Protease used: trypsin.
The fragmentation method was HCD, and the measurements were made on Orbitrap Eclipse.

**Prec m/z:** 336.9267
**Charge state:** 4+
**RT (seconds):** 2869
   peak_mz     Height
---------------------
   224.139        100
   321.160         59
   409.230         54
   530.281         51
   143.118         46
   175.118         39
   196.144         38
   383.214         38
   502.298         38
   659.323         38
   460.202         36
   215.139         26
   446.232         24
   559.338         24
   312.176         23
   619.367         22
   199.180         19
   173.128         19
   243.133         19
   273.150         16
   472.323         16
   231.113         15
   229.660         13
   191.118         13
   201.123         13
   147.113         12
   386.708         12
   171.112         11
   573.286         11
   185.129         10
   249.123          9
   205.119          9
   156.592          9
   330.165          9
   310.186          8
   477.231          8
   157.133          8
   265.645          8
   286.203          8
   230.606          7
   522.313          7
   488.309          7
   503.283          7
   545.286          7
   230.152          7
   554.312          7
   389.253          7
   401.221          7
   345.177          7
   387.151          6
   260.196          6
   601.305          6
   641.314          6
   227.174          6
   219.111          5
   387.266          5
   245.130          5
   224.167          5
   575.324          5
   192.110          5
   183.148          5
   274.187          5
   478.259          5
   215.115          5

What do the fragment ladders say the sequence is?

The precursor's neutral mass is 1343.678 Da, given m/z 336.9267 and charge 4+.

y ions: C-terminus first, starting mass water plus a proton (19.018):
y1 175.118: +156.100 = R
y2 312.176: +137.058 = H
y3 383.214: +71.038 = A
y4 530.281: +147.067 = F
y5 659.323: +129.042 = E
Going from the last y ion to the whole peptide (MH+): 685.36 = a stretch that the mass alone does not identify

b-ion ladder, read starting at the N-terminus, from a single proton (1.007):
b2 230.152: +229.145 = possibly K + T (order not shown)
b3 345.177: +115.025 = D
b4 460.202: +115.025 = D
b5 573.286: +113.084 = L/I

From b 573.286, y 659.323 and the neutral mass: 113.08 = L/I

Result: [229.145]DDLLEFAHR, incomplete where a mass is shown. L is written for L/I.

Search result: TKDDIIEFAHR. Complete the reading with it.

- TK: calculated 229.143, observed 229.145
Calculated mass 1343.683 Da; observed 1343.678 Da.

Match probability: 0.99
Annotated peaks: 156.59: y2^2 | 175.12: y1 | 192.11: y3^2 | 230.15: b2 | 230.61: b4^2 | 265.65: y4^2 | 312.18: y2 | 321.16: y5-H2O^2 | 330.17: y5^2 | 345.18: b3 | 383.21: y3 | 386.71: y6^2 | 460.20: b4 | 503.28: int IIEF | 530.28: y4 | 573.29: b5 | 641.31: y5-H2O | 659.32: y5
Probably co-isolated: IKFPLPHR/3 at m/z 336.54, with 389.25: b3 | 409.23: y3 | 522.31: y4 | 619.37: y5